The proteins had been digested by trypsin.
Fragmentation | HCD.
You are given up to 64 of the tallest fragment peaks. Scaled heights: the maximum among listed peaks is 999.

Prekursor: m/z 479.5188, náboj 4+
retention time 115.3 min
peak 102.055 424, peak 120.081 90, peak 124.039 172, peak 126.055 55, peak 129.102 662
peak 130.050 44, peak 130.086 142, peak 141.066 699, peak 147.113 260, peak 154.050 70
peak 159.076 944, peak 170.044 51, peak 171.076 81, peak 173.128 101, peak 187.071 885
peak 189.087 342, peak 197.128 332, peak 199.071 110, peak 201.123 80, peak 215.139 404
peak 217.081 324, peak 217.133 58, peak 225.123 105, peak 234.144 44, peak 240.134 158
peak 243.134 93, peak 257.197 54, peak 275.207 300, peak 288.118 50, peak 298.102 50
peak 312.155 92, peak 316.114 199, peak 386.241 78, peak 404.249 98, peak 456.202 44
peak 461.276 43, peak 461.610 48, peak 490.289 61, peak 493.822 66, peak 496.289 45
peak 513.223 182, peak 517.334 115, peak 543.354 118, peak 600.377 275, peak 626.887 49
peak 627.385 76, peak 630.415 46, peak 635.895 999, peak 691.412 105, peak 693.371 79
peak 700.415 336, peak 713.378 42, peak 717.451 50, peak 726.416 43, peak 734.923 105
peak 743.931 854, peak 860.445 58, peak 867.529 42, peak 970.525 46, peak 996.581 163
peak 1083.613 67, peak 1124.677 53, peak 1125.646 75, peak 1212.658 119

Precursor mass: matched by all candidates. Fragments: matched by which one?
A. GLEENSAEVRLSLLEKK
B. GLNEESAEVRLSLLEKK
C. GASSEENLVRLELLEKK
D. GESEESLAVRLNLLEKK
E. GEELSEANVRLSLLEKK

Best fit: E
Ion matches (b and y): 10 for A, 8 for B, 5 for C, 6 for D and 15 for E.

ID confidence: almost certain, 99%
Fragment matches:
102.055,E immonium
129.102,y1-H2O
130.086,y1-NH3
147.113,y1
159.076,a2
173.128,internal LS-CO
187.071,b2
189.087,internal SE-CO
199.071,internal SE-H2O
201.123,internal LS
215.139,internal EL-CO
217.081,internal SE
225.123,internal EL-H2O
243.134,internal EL
257.197,y2-H2O
275.207,y2
288.118,a3
298.102,b3-H2O
316.114,b3
386.241,y3-H2O
404.249,y3
493.822,y8²⁺
496.289,y13³⁺
517.334,y4
543.354,y9²⁺
600.377,y10²⁺
626.887,y11-H2O²⁺
627.385,y11-NH3²⁺
630.415,y5
635.895,y11²⁺
691.412,y12-H2O²⁺
700.415,y12²⁺
717.451,y6
734.923,y13-H2O²⁺
743.931,y13²⁺